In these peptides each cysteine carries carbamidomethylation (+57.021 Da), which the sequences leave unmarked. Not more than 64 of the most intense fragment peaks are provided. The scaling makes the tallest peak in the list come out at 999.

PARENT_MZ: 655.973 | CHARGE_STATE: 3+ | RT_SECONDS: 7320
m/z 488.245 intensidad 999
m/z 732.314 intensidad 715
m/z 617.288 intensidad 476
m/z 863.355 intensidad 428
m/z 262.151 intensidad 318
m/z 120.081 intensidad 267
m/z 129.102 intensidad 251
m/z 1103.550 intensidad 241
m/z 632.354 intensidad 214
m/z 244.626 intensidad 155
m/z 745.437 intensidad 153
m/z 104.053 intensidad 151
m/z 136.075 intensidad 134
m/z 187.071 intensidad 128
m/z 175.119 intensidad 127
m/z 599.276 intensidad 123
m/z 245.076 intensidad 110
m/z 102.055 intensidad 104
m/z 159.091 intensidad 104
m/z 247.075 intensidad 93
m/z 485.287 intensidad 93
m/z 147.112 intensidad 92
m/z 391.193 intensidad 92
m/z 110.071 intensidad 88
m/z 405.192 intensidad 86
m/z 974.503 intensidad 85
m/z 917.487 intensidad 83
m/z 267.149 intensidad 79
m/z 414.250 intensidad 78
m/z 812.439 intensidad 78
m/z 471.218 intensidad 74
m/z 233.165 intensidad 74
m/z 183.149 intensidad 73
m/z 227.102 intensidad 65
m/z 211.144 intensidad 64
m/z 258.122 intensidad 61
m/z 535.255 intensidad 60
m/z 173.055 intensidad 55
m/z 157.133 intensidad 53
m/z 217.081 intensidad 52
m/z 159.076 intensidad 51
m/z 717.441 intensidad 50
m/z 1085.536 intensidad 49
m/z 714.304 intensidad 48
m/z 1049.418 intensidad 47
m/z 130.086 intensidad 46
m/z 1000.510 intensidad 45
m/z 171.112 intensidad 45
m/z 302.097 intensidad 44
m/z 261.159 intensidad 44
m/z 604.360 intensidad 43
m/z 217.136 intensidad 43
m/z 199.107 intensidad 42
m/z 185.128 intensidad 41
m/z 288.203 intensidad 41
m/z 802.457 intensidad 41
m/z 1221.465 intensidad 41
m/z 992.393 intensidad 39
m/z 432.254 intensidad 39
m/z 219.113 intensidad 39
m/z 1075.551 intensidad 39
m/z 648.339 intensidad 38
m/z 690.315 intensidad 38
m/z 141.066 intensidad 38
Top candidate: KVWAFLGDGEMDEPESR
Reliability: 0.99
Mods: none
Molecular formula: C86H128N22O29S
Theoretical neutral mass: 1964.8938 Da
Share of listed intensity explained: 84%
Backbone bonds with an ion: 14 of 16
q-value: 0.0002
Order taken from the database: K1-W3
Ion assignments: 175.119 y1 +R, 262.151 y2 +S, 391.193 y3 +E, 488.245 y4 +P, 244.626 y4 2+, 617.288 y5 +E, 732.314 y6 +D, 863.355 y7 +M, 992.393 y8 +E, 1049.418 y9 +G, 1221.465 y11 +GD, 414.250 b3 +KVW, 485.287 b4 +A, 632.354 b5 +F, 745.437 b6 +L, 802.457 b7 +G, 917.487 b8 +D, 974.503 b9 +G, 1103.550 b10 +E, 471.218 y4-NH3, 599.276 y5-H2O, 714.304 y6-H2O, 211.144 b2-NH3, 1085.536 b10-H2O, 604.360 a5, 717.441 a6, 1075.551 a10, 159.076 int. GE-CO, 171.112 int. LG, 173.055 int. GD, 187.071 int. GE, 199.107 int. EP-CO, 217.081 int. ES, 219.113 int. AF, 227.102 int. EP, 233.165 int. FL-CO, 245.076 int. DE, 247.075 int. MD, 258.122 int. WA, 261.159 int. FL, 302.097 int. DGE, 405.192 int. WAF, 102.055 imm E, 104.053 imm M, 120.081 imm F, 159.091 imm W

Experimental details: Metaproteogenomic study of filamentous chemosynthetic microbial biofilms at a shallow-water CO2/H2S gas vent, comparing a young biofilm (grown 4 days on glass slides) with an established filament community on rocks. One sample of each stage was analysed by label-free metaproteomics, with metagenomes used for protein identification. Conditions of this sample: organism: microbial mat metagenome (Epsilon- and Gammaproteobacteria); material: filamentous microbial biofilm; setting: shallow-water marine gas vent, about 3 m depth; extract: total protein, Laemmli buffer and urea, in-gel trypsin digest; method: label-free nanoLC-MS/MS, C18, Q Exactive HF, data-dependent acquisition. Proteins were subjected to digestion with trypsin.